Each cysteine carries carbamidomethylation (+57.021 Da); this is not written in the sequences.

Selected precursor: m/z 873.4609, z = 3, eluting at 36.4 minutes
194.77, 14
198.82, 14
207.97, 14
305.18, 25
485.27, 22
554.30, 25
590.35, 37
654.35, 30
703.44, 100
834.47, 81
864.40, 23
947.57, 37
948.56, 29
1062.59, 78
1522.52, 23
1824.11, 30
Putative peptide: TGNLVSVISVDDENLDLMILTASAK
Estimated probability: 0.90
Calculated mass: 2617.3520 Da | Mass error: +3.4 ppm | Matched intensity: 75% | Cleavages seen: 7 of 24 | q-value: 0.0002 | Taxon: Helicobacter pylori | Observed mass: 2617.361 Da | Residues the ladder does not order: T1-V5, S6-L15, L20-A22, S23-K25
Fragment assignments:
703.44 y_7
834.47 y_8
1062.59 y_10
947.57 y_9
590.35 y_6
654.35 b_7-NH3
305.18 y_3
554.30 b_6-H2O
485.27 b_5

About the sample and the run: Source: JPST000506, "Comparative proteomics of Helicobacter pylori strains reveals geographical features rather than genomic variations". Proteins were digested with trypsin.